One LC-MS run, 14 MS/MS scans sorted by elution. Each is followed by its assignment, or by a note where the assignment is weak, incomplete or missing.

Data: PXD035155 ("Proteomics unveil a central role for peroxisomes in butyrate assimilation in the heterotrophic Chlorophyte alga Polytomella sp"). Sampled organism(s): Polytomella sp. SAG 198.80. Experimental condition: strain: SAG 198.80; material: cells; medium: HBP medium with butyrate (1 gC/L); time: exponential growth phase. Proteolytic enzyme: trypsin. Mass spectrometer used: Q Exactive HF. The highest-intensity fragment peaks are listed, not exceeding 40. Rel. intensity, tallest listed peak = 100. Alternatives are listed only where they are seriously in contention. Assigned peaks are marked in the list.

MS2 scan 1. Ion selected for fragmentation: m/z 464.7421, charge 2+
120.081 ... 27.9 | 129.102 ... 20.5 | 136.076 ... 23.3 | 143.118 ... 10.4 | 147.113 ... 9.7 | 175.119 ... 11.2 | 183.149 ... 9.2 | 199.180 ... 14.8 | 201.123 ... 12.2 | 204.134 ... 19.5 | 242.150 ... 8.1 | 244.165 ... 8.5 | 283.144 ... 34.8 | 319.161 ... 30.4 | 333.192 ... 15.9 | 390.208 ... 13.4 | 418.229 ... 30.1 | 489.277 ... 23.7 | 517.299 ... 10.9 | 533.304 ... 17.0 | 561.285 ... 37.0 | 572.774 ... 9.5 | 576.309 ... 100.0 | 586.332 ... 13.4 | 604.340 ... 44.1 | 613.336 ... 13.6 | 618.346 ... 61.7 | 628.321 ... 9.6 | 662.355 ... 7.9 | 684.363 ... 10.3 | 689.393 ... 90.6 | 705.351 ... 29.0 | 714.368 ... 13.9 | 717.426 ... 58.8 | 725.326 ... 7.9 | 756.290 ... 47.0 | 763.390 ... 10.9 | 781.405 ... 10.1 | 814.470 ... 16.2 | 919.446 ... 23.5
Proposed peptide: unassigned
Measured neutral mass: 927.470 Da

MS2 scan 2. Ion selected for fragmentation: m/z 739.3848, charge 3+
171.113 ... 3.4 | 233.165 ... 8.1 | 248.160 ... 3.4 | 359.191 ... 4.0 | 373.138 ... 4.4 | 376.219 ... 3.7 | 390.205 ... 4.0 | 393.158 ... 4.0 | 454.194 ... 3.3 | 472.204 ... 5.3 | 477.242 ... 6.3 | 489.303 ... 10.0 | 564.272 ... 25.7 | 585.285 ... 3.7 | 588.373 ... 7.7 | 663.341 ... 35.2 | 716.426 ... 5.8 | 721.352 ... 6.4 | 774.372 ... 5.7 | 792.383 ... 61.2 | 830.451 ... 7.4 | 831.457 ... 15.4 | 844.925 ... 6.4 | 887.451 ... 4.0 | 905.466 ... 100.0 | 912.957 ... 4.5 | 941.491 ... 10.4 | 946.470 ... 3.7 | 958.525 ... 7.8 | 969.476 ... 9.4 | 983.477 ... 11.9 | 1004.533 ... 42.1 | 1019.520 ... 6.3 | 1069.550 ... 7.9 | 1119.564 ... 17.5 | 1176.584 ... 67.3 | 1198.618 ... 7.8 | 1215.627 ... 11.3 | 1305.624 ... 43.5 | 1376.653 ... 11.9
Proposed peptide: not identified
Measured neutral mass: 2215.133 Da
Part of the spectrum fits: FLEQQNQVLQTK/2 at m/z 738.40, with y2 248.16, y3 376.22, b3 390.21, y4 489.30, y5 588.37, y6 716.43, y8 958.53, y10 1215.63

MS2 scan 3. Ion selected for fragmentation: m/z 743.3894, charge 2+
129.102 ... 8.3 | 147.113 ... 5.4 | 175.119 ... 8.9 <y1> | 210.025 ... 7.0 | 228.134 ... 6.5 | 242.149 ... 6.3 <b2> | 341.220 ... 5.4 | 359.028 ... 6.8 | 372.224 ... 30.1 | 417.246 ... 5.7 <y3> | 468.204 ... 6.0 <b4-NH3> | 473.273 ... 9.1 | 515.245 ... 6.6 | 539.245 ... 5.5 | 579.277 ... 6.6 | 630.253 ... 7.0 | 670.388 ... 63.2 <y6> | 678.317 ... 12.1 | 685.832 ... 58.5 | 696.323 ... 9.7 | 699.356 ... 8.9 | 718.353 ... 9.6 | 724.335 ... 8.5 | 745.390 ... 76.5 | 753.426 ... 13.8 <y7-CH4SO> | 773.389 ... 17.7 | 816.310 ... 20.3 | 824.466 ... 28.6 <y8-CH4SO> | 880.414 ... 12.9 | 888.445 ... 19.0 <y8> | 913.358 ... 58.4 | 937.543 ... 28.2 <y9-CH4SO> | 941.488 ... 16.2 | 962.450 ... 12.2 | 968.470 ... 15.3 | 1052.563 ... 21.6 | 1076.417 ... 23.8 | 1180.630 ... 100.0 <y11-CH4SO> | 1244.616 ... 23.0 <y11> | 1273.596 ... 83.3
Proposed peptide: IQQDLAM(ox)PGVLER
How sure: likely, 65%
Close rivals: anything else (long shot, 35%)
Measured neutral mass: 1484.764 Da

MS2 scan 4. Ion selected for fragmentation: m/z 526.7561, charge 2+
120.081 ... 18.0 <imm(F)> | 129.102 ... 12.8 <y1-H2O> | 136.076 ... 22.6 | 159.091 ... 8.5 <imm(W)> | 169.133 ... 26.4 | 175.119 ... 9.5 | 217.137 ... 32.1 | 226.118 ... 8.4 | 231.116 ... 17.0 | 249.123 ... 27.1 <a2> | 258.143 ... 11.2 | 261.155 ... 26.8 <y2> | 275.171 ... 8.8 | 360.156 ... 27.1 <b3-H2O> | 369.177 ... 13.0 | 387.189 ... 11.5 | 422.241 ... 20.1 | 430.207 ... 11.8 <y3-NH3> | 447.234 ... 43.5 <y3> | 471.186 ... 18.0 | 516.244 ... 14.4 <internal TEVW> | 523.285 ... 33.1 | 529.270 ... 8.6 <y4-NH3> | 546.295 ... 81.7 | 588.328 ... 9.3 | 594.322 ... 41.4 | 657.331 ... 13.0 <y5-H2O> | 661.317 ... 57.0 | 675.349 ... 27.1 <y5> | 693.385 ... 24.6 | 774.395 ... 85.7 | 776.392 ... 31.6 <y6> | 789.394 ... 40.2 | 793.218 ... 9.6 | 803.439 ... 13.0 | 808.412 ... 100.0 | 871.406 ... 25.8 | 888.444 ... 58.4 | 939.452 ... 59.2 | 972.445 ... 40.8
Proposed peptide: EFTEVWNK
How sure: very likely, 95%
Precursor mass error: +0.2 ppm
Backbone bonds with an ion: 4 of 7
Protein match: Mitochondrial ATP synthase subunit delta (PPAR00522_LOCUS737, E6PBK6)
Measured neutral mass: 1051.498 Da

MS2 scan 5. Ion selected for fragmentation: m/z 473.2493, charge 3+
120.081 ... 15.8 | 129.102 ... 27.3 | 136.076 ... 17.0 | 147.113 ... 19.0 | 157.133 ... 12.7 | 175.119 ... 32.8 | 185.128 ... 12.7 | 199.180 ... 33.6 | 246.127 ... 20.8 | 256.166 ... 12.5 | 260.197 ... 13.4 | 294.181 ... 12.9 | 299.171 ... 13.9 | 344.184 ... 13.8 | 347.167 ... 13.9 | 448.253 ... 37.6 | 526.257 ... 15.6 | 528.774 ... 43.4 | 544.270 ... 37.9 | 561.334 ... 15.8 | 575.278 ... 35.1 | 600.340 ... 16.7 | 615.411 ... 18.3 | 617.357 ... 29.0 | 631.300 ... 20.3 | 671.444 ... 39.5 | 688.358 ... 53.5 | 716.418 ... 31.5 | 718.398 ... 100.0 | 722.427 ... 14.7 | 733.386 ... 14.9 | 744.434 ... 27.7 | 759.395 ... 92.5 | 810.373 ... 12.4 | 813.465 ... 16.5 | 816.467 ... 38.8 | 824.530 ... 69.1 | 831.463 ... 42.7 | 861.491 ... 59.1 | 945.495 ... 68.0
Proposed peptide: no confident match
Measured neutral mass: 1416.726 Da

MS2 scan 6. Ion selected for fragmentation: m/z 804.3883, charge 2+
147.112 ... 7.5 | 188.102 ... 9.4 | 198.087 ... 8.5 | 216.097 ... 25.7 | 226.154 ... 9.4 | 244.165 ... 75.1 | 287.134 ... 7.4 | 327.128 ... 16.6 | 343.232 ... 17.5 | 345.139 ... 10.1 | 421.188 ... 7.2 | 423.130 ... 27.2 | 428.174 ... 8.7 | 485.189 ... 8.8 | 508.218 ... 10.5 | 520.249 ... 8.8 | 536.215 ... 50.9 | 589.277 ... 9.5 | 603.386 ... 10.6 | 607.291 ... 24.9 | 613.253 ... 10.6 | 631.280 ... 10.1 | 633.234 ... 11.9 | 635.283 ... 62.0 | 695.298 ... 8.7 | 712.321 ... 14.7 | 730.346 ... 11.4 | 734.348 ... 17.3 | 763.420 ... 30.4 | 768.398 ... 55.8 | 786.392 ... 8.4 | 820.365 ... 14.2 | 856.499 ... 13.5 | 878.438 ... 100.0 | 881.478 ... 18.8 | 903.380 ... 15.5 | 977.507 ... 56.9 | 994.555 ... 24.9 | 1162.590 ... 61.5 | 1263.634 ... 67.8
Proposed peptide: unidentified
Measured neutral mass: 1606.762 Da

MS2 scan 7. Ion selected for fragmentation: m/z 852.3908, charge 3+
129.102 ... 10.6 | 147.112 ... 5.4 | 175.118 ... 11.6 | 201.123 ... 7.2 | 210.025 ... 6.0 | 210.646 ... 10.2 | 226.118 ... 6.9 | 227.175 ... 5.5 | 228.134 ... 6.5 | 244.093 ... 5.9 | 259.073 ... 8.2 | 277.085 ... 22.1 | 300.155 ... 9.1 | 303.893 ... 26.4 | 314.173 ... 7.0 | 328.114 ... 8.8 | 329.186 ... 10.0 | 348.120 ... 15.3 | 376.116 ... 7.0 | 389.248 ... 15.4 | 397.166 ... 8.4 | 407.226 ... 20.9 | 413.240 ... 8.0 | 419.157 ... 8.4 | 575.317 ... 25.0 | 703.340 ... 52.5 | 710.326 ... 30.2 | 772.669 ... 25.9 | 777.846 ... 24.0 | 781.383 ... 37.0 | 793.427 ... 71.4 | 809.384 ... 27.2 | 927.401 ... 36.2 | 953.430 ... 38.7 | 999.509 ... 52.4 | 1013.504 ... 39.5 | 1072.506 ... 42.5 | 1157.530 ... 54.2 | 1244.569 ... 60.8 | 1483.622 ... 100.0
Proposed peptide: unidentified
Measured neutral mass: 2554.151 Da

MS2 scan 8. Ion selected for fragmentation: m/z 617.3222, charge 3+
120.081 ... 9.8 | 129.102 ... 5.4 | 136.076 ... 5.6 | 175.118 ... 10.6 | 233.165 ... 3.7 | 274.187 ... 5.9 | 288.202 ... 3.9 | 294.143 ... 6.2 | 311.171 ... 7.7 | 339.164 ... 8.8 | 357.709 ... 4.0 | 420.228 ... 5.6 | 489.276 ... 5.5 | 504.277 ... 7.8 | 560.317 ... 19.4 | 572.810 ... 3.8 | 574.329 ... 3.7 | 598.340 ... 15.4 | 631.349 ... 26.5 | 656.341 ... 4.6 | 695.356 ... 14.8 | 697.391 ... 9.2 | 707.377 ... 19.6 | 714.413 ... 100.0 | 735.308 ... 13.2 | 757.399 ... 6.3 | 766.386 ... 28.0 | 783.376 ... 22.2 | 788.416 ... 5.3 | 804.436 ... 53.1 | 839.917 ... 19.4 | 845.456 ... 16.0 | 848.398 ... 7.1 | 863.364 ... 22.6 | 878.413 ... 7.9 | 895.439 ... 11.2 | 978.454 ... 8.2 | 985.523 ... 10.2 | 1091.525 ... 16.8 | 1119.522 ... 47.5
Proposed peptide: unidentified
Measured neutral mass: 1848.945 Da

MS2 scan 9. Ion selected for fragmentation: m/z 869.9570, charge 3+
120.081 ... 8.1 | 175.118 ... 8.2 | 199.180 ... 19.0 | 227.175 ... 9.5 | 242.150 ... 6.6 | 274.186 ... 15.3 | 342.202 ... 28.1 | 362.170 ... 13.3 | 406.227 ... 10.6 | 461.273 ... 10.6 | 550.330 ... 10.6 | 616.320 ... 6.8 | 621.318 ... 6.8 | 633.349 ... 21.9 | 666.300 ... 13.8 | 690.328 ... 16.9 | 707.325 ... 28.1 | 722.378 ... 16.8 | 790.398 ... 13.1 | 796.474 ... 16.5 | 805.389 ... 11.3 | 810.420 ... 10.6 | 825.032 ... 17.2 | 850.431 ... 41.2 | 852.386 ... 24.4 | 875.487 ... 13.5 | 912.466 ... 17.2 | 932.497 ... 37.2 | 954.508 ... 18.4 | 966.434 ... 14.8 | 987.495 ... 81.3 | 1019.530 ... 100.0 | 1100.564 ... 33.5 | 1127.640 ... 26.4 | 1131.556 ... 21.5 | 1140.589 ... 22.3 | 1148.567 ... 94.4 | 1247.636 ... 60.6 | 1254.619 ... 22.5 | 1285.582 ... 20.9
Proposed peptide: no reliable match
Measured neutral mass: 2606.849 Da

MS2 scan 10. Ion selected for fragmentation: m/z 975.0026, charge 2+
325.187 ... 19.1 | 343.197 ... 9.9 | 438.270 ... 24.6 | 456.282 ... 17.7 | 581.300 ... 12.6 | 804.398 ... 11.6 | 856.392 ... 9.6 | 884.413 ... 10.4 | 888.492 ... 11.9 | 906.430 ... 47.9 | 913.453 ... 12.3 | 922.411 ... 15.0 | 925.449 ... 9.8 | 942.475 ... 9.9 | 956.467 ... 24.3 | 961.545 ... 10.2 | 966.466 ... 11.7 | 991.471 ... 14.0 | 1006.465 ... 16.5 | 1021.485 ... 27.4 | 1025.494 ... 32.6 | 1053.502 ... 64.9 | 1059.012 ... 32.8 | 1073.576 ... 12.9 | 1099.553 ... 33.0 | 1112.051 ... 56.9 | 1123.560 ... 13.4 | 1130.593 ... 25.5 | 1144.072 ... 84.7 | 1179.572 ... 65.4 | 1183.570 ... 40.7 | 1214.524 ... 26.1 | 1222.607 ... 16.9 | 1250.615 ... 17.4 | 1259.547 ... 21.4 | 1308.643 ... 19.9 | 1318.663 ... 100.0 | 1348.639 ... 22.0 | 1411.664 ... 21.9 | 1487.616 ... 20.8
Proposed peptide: unassigned
Measured neutral mass: 1947.991 Da

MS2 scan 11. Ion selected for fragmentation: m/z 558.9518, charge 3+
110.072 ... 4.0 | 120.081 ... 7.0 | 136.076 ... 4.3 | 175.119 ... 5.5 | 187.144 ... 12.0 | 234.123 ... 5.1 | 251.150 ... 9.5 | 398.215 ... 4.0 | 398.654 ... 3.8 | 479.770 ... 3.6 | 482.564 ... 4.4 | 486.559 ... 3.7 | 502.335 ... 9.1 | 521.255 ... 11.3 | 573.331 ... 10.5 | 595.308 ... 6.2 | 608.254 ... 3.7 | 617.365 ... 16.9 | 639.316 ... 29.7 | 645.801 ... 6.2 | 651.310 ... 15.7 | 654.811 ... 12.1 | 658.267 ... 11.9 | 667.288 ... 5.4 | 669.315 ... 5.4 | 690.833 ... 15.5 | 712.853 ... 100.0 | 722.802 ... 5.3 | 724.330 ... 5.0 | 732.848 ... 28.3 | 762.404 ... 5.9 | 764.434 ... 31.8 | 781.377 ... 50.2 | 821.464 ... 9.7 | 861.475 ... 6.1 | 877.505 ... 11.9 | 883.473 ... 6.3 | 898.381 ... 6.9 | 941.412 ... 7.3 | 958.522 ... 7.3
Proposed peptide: unidentified
Measured neutral mass: 1673.834 Da

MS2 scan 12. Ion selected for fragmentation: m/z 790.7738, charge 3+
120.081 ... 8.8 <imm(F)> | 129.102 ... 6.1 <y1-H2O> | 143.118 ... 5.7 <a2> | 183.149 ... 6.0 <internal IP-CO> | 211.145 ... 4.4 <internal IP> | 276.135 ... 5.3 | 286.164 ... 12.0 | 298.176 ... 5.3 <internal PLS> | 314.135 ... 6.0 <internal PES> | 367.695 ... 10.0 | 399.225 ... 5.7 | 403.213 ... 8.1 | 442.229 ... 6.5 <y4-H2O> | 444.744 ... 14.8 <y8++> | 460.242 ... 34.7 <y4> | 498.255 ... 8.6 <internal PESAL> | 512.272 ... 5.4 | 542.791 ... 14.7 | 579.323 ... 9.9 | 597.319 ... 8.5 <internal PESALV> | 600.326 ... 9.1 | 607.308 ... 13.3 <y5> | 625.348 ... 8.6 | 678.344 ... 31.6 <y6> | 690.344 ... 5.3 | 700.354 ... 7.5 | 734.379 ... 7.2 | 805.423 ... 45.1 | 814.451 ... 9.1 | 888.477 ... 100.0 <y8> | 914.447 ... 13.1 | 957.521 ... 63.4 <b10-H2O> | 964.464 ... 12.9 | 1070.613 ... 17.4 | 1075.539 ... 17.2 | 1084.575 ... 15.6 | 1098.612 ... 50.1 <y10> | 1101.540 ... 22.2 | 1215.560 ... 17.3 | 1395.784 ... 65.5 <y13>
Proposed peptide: GIPESALVHAPLSPLPIAFPTDK
How sure: very likely, 90%
Precursor mass error: +0.0 ppm
Backbone bonds with an ion: 6 of 22
Protein match: Glutathione synthase substrate-binding domain-containing protein (PPAR00522_LOCUS1200, A0A7S0UPY6)
Measured neutral mass: 2369.300 Da

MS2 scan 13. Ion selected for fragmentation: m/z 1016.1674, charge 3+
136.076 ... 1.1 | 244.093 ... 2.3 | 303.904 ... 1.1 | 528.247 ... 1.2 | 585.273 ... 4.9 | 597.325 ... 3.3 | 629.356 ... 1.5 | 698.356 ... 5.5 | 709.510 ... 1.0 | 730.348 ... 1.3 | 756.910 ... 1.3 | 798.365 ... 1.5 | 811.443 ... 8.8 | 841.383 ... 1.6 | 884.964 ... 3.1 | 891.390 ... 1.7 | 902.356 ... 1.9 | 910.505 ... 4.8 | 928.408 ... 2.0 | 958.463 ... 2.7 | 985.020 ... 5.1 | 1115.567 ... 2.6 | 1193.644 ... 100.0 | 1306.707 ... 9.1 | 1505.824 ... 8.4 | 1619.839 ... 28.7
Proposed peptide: unassigned
Measured neutral mass: 3045.480 Da

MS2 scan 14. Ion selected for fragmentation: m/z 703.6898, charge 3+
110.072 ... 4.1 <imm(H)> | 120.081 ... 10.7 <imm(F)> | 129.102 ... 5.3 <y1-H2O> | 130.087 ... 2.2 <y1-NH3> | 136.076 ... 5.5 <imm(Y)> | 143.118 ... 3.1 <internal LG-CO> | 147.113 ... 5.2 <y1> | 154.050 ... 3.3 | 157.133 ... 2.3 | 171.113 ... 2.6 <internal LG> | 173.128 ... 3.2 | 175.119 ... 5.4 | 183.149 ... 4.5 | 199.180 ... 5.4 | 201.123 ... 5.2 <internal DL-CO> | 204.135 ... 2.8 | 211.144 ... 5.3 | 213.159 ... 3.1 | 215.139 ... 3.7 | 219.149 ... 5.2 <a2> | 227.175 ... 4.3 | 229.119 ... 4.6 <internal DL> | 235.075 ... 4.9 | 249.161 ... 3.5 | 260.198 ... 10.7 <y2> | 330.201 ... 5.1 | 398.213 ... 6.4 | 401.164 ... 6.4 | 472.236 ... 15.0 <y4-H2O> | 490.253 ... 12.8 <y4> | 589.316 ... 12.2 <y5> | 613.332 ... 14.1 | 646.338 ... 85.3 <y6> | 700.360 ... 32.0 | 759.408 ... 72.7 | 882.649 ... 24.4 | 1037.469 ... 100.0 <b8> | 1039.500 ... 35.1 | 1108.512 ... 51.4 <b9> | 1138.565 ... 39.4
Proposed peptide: VFDFHLYDALELGVDDLK
How sure: very likely, 90%
Precursor mass error: +0.4 ppm
Backbone bonds with an ion: 7 of 17
Protein match: Ribosome production factor 2 homolog (PPAR00522_LOCUS14616, A0A7S0V4Q9)
Measured neutral mass: 2108.048 Da